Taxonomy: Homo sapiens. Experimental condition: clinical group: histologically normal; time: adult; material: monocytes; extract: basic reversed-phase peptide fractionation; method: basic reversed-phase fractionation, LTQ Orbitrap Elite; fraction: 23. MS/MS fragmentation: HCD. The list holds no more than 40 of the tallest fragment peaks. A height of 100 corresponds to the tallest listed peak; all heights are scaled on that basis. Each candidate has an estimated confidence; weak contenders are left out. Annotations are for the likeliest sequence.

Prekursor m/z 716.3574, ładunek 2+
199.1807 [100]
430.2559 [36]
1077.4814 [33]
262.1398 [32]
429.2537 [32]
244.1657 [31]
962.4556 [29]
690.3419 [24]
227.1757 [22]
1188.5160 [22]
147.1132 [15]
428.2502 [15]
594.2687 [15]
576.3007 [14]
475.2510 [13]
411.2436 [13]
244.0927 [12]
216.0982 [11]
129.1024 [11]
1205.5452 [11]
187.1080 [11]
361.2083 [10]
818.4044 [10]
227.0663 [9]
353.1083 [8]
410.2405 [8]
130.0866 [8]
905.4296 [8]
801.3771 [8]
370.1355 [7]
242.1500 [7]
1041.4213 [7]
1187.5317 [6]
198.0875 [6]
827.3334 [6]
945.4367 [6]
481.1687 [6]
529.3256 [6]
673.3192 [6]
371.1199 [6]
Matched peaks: 147.1132 [y1], 262.1398 [y2], 361.2083 [y3], 475.2510 [y4], 576.3007 [y5], 690.3419 [y6], 818.4044 [y7], 905.4296 [y8], 962.4556 [y9], 1077.4814 [y10], 1205.5452 [y11], 227.1757 [b2], 129.1024 [y1-H2O], 130.0866 [y1-NH3], 673.3192 [y6-NH3], 801.3771 [y7-NH3], 945.4367 [y9-NH3], 1187.5317 [y11-H2O], 1188.5160 [y11-NH3], 594.2687 [y11-H2O^2+], 199.1807 [a2], 198.0875 [internal SQ-H2O], 216.0982 [internal SQ], 242.1500 [internal IQ], 244.0927 [internal QD]
What it could be:
- LIQDGSQNTNVDK | 0.99
Mods: none | Calculated monoisotopic mass: 1430.7001 Da | Precursor error: +0.1 ppm | Matched intensity: 69% | Precursor neutral mass: 1430.700 Da | Order taken from the database: none